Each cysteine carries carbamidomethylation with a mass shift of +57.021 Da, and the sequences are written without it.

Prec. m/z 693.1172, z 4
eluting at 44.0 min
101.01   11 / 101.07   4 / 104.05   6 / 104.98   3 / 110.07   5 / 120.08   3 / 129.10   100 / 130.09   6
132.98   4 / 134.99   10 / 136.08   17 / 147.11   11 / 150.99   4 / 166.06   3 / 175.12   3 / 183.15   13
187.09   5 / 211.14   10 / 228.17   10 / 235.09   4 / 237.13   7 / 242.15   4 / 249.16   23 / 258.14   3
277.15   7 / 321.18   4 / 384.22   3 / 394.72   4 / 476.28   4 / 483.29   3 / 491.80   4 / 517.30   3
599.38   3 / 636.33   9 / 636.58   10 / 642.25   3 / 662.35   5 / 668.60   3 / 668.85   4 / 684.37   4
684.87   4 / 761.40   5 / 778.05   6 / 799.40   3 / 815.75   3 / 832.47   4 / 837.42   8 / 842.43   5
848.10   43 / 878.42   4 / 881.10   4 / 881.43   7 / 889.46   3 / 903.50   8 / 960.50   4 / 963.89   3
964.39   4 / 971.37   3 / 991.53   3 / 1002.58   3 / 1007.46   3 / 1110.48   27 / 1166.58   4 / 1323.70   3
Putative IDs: {"VKPLLQVTRQEEEMQAKEDELQK": "fairly confident"}
Molecular formula: C118H201N33O41S
Precursor mass error: +0.7 ppm
Bond coverage: 7 of 22
Protein: Myosin-11 (MYH11, P35749)
Location: 841-863
Protein's organism: Homo sapiens
Observed mass: 2768.440 Da
Order not fixed by the main ion series: V1-K2, L5-Q15, K17-D19, E20-Q22
Peaks accounted for:
ion	m/z
y1-H2O	129.10
y21+++	848.10
y1	147.11
y21++++ isotope	636.58
b2-NH3	211.14
b2	228.17
y21++++	636.33
y1-NH3	130.09
y19+++	778.05
M immonium	104.05
y8	960.50
y19++	1166.58
Q immonium	101.07
y2-NH3	258.14
y20+++	815.75
y7	889.46
y4	517.30

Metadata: The material is from Homo sapiens. The sample: run type: fraction series; material: ureter tissue; clinical group: healthy; extract: whole tissue protein extract, OFFGel isoelectric focusing prefractionation, tryptic digest; method: Q Exactive, 120 min reversed-phase gradient, DDA; fraction: OFFGel fraction 5. Digestion of the proteins employed trypsin. Fragmentation: HCD.